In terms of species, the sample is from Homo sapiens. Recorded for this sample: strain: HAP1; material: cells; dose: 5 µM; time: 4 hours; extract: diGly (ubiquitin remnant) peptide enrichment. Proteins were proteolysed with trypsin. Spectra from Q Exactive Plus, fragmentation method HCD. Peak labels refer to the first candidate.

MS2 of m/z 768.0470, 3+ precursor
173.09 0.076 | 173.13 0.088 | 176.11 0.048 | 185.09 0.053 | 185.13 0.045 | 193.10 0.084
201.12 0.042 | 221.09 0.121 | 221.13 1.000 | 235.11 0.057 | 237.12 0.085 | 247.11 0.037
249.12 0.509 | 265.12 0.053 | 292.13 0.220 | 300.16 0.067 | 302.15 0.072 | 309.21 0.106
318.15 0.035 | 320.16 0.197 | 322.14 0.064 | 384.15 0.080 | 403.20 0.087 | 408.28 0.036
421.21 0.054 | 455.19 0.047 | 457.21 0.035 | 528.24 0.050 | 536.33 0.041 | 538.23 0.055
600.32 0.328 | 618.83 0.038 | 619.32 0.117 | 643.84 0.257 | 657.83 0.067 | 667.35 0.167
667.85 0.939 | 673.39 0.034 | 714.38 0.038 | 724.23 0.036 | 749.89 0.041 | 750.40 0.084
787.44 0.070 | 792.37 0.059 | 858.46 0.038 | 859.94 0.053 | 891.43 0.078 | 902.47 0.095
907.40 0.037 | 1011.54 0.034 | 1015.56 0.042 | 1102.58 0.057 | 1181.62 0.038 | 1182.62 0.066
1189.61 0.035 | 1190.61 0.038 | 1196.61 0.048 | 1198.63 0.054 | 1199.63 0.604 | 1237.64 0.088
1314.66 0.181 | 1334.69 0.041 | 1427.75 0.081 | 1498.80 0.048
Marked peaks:
y3: 309.21
y4: 408.28
y5: 536.33
y6: 673.39
y7: 787.44
y8: 902.47
y9: 1015.56
y10: 1102.58
y11: 1199.63
y11++: 600.32
y12: 1314.66
y12++: 657.83
y13: 1427.75
y13++: 714.38
y14: 1498.80
y14++: 749.89
y16++: 859.94
b2: 249.12
b3: 320.16
b4: 421.21
y11-H2O: 1181.62
y11-NH3: 1182.62
b3-H2O: 302.15
b4-H2O: 403.20
a2: 221.13
int. AT: 173.09
int. SL-CO: 173.13
int. PS: 185.09
int. AL: 185.13
int. YG-CO: 193.10
int. SL: 201.12
int. YG: 221.09
int. YA: 235.11
int. TY-CO: 237.12
int. TY-H2O: 247.11
int. TY: 265.12
int. GYA: 292.13
int. ALD: 300.16
int. TYG: 322.14
int. YGY: 384.15
int. YGYA: 455.19
Peptide matches:
* TFATYGYALDPSLDNHQVSAK(+4.03) | almost certain, 99%
Share of listed intensity explained: 68%; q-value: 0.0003; Observed mass: 2301.119 Da